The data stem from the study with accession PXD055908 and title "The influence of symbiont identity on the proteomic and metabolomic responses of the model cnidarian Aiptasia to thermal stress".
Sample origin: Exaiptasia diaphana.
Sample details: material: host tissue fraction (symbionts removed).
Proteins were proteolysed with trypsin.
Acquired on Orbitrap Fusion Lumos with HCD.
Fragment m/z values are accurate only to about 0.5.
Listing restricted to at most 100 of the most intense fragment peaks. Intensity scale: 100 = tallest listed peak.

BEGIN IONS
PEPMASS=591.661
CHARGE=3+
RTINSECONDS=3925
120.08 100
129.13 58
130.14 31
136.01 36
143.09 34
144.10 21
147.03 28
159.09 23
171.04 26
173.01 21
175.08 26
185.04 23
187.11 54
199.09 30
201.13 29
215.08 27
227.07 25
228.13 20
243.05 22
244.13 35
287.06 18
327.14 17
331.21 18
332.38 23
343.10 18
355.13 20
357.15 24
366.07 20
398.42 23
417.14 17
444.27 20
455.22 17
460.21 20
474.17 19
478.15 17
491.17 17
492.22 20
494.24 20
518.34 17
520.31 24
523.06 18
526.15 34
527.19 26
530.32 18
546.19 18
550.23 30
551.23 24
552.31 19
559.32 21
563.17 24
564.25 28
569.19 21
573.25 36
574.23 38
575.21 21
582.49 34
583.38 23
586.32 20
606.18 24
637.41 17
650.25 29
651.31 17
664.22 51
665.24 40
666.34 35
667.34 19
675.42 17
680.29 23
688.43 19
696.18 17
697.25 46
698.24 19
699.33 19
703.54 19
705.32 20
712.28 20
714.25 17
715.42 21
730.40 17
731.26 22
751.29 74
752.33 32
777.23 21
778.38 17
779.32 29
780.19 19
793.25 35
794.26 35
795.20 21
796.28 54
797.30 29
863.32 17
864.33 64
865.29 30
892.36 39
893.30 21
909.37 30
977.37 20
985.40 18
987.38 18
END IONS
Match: DLKPENVLLTSTDSIK (confidence 0.98)
Chemical formula: C77H133N19O28 | Theoretical neutral mass: 1771.9567 Da | Matched intensity: 22% | Observed mass: 1771.961 Da | Stretches of unproven order: D1-K3, P4-N6, T12-I15
Peak labels:
m/z 147.03: y1
m/z 243.05: y2-NH3
m/z 357.15: b3
m/z 455.22: b8^2+
m/z 546.19: y5-NH3
m/z 563.17: y5
m/z 650.25: y6
m/z 697.25: b6
m/z 698.24: b6 iso1
m/z 751.29: y7
m/z 752.33: y7 iso1
m/z 779.32: b7-NH3
m/z 796.28: b7
m/z 797.30: b7 iso1
m/z 864.33: y8
m/z 865.29: y8 iso1
m/z 909.37: b8
m/z 977.37: y9